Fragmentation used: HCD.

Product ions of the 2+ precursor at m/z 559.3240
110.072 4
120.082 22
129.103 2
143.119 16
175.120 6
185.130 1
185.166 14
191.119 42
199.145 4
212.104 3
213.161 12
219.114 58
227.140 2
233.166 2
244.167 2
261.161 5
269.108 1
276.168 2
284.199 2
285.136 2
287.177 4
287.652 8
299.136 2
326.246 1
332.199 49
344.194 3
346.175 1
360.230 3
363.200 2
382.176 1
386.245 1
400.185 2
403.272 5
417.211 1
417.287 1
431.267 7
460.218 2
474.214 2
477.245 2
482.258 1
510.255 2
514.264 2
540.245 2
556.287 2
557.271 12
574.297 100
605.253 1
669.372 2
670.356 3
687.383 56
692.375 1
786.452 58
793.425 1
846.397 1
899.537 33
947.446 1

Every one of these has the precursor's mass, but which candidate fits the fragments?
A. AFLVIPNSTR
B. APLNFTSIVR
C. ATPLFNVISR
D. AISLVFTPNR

Which one? A, AFLVIPNSTR. How many b and y ions match? 13 for A, 1 for B, 1 for C and 2 for D.

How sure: confident
Peak labels:
120.08  imm. F
175.12  y1
185.17  int LV-CO
191.12  a2
212.10  int PN
213.16  int LV
219.11  b2
233.17  int FL-CO
261.16  int FL
276.17  y2
287.65  y5^2
299.14  int PNS
326.25  int LVI
332.20  b3
344.19  y6^2
346.18  y3-NH3
360.23  int FLV
363.20  y3
400.19  int PNST
403.27  a4
431.27  b4
460.22  y4-NH3
477.25  y4
556.29  y5-H2O
557.27  y5-NH3
574.30  y5
669.37  y6-H2O
670.36  y6-NH3
687.38  y6
786.45  y7
899.54  y8